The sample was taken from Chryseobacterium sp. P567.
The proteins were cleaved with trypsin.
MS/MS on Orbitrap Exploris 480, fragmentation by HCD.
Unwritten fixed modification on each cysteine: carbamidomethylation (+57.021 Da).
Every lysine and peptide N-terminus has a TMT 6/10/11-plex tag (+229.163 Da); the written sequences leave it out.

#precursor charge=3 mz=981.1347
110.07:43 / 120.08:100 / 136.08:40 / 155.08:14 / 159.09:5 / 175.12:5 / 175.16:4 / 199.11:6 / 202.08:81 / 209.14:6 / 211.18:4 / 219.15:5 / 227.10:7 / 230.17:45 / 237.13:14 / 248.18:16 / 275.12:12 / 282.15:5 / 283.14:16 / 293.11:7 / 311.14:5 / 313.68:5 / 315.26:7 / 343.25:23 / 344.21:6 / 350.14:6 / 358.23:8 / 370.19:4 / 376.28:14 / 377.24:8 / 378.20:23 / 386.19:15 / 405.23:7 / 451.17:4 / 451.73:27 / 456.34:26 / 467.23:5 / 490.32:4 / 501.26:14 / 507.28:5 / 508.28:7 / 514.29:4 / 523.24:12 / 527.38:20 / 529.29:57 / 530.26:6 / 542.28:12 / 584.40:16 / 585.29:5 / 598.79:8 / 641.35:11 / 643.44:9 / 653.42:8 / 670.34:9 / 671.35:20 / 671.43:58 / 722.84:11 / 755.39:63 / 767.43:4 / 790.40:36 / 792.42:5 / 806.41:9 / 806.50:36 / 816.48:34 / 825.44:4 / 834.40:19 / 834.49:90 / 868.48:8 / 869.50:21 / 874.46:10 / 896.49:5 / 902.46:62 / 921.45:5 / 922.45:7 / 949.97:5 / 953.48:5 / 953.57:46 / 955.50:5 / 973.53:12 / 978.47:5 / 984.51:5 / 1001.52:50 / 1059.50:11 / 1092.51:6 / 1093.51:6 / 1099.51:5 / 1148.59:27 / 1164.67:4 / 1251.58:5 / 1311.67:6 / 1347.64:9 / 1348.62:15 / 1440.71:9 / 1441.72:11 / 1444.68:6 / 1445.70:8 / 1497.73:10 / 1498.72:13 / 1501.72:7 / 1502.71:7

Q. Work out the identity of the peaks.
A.
mz,ion
110.07,Imm-H
120.08,Imm-F
136.08,Imm-Y
230.17,cleaved tag
282.15,int. PPS
350.14,int. YEG
358.23,b1
386.19,y3
405.23,int. PGIH
467.23,int. PPSAN
523.24,y4
529.29,b3
542.28,int. PGIHH
641.35,int. PGIHHV
722.84,y14^2
755.39,b5
790.40,y7
874.46,a6
902.46,b6
921.45,y8
973.53,a7
978.47,y9
1001.52,b7
1092.51,y10
1093.51,y10 isotope
1148.59,b8
1347.64,y13
1440.71,b10
1441.72,b10 isotope
1444.68,y14
1445.70,y14 isotope
1497.73,b11
1501.72,y15
1502.71,y15 isotope

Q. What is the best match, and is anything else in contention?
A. QGNPEFVFYEGPPSANGMPGIHHVM
Conf.: 99%

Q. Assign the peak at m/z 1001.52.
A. m/z 1001.52, ion b7, the first 7 residues (QGNPEFV), charge 1+.

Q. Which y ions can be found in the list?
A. y3, y4, y7, y8, y9, y10, y13, y14 and y15.

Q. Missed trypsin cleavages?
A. Zero missed sites.

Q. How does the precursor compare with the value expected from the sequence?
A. The calculated m/z comes out at 981.1369, for an error of -2.3 ppm.